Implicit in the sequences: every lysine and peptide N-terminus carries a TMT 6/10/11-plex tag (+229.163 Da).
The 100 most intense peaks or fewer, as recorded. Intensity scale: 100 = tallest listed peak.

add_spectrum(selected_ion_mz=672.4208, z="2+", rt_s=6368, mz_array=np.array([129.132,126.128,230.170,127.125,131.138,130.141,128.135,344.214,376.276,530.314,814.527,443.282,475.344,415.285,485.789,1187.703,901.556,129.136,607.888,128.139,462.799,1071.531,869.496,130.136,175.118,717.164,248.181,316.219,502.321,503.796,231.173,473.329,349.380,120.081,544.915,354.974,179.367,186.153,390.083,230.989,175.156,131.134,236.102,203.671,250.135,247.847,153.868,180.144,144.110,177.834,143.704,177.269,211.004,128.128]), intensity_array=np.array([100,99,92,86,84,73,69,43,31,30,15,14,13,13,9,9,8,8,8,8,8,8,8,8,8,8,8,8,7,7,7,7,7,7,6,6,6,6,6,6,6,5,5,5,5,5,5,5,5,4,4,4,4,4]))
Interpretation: NVSPIEVK (0.98)
Matched intensity: 82% | Bonds covered: 5 of 7 | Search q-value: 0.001 | Order taken from the database: P4-E6
Peak labels: y1 (376.28) | y2 (475.34) | y5 (814.53) | y6 (901.56) | b1 (344.21) | b2 (443.28) | b3 (530.31) | b6 (869.50) | a1 (316.22) | a2 (415.29) | a3 (502.32) | cleaved tag (230.17) | reporter (126.13) | reporter (127.13) | reporter (128.13) | reporter (128.14) | reporter (128.14) | reporter (129.13) | reporter (129.14) | reporter (130.14) | reporter (130.14) | reporter (131.13) | reporter (131.14) | cleaved tag M+1 (231.17)

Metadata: The material is from Arabidopsis thaliana. The sample: material: leaf thylakoid membrane; extract: phosphopeptides (Fe3+-NTA IMAC enrichment); fraction: 03. Digestion enzyme: trypsin. Mass spectrometer used: Q Exactive.